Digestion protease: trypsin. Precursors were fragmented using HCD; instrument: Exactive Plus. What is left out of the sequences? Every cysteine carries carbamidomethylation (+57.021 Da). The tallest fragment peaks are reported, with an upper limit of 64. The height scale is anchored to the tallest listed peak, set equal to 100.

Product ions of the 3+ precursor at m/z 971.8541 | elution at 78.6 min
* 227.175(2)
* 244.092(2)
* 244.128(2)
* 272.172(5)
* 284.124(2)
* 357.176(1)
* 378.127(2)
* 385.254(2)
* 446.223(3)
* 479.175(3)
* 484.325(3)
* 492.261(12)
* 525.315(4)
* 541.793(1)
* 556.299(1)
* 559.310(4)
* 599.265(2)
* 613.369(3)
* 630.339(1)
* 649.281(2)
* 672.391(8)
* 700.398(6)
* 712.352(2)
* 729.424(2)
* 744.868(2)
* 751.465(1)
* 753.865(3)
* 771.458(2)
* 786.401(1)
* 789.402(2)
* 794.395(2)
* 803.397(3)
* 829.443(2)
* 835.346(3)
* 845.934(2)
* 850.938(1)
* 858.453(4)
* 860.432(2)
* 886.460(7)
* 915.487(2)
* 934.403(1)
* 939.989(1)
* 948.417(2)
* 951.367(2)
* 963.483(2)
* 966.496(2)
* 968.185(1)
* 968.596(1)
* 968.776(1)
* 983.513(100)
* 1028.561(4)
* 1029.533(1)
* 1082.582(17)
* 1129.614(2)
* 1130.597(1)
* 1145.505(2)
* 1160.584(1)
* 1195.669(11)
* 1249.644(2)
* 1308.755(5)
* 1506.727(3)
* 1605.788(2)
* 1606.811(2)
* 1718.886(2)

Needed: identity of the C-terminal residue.
R, that is, arginine.

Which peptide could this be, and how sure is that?
1) TTDKIIGEGLTFDDVLLVPGESEVLPR - 0.99

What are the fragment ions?
983.513 y9 | 1082.582 y10 | 492.261 y9^2 | 1195.669 y11 | 672.391 b6 | 886.460 y8 | 700.398 y6 | 272.172 y2 | 1308.755 y12 | 858.453 b8 | 1028.561 b10 | 559.310 b5 | 479.175 TFDD internal | 484.325 y4 | 1506.727 b14 | 753.865 b14^2 | 446.223 b4 | 613.369 y5 | 803.397 b15^2 | 1605.788 b15 | 385.254 y3 | 378.127 FDD internal | 729.424 b7 | 1129.614 b11 | 915.487 b9 | 829.443 y7 | 966.496 y9-NH3 | 1718.886 b16 | 227.175 II internal | 284.124 PGE internal | 599.265 PGESEV internal | 244.092 GEG internal | 744.868 b14-H2O^2 | 244.128 DK internal | 794.395 b15-H2O^2 | 850.938 b16-H2O^2 | 541.793 y10^2 | 556.299 b11-H2O^2 | 357.176 IGEG internal | 630.339 b12-NH3^2

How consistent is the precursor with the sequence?
The error is +0.8 ppm, given a calculated m/z of 971.8534.

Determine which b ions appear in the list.
b4, b5, b6, b7, b8, b9, b10, b11, b14, b15 and b16.